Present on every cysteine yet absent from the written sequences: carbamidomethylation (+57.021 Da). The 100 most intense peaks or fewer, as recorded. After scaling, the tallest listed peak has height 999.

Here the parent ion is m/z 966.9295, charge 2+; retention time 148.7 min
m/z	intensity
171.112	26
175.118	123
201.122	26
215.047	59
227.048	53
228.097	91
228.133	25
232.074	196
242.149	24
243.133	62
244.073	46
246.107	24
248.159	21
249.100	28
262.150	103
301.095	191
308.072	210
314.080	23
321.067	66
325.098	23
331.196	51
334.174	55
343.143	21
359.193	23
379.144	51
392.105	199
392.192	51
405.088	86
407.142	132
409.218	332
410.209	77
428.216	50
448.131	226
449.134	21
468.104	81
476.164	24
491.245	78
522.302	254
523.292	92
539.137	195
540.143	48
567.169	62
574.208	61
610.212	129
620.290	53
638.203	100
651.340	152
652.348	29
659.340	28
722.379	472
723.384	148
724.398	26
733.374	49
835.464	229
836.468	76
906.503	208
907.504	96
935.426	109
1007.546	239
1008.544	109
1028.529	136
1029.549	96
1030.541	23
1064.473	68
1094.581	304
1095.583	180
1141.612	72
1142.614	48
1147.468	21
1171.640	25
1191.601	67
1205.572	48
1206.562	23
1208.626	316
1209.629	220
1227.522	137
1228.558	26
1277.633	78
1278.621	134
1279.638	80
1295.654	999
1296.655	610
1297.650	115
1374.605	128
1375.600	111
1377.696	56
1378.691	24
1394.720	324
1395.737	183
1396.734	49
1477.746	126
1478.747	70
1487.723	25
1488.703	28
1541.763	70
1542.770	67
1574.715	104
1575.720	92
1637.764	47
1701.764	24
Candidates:
1. ACCM[+15.9949]ISNSTAIAEVFSR 50%
Measured neutral mass: 1931.844 Da
Assigned peaks: 175.118: y1 | 232.074: b2 | 262.150: y2 | 392.105: b3 | 392.192: y3-17 | 409.218: y3 | 539.137: b4 | 540.143: b4 13C | 1377.696: y13-17 | 1378.691: y13-17 13C | 1394.720: y13 | 1541.763: y14 | 1542.770: y14 13C

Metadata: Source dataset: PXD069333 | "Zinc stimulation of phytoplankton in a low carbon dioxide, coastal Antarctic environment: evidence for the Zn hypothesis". Digest: trypsin. Instrument: Orbitrap Fusion.